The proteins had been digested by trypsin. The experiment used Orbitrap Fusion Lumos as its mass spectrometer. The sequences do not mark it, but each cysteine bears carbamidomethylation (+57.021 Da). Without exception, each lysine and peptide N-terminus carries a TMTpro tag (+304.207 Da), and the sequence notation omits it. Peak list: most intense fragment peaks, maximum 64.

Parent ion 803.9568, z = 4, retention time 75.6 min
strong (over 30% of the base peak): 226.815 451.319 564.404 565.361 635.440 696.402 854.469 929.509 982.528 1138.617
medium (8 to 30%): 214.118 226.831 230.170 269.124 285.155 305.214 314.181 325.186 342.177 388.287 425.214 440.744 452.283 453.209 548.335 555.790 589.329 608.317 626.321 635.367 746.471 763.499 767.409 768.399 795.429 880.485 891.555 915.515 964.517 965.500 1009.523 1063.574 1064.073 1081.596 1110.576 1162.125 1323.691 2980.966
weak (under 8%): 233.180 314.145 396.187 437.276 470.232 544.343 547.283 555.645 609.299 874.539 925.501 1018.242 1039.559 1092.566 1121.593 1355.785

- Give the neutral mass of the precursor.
  With 1.00728 as the proton mass, (m/z − 1.00728) × 4 = 3211.798 Da.

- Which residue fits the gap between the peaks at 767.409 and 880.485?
  Gap of 113.076 observed, consistent with residue mass 113.084 for leucine or isoleucine (L/I).

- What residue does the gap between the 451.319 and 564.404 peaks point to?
  The residue matching the gap of 113.085 is leucine or isoleucine (L/I), residue mass 113.084.

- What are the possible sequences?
  FSGGNLETLSDKPGNPVQQALK
Confidence: near certain, 99%

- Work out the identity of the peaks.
    451.319 y1
  929.509 b12++
  564.404 y2
  635.440 y3
  767.409 b5
  1064.073 b15++ isotope
  305.214 intact tag
  763.499 y4
  1009.523 b7
  1063.574 b15++
  880.485 b6
  635.367 int. SDK
  891.555 y5
  342.177 int. GGNL
  285.155 int. GNL
  269.124 int. PGN
  452.283 b1
  325.186 int. PVQ
  1110.576 b8
  746.471 y4-NH3
  1092.566 b8-H2O
  1355.785 y10
  874.539 y5-NH3
  544.343 y7++

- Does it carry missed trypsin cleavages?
  None.

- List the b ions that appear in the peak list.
  b1, b5, b6, b7, b8, b12 and b15.

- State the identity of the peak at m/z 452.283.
  Peak m/z 452.283 -> b1: the first residue (F), charge 1+.

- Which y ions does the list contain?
  y1, y2, y3, y4, y5, y7 and y10.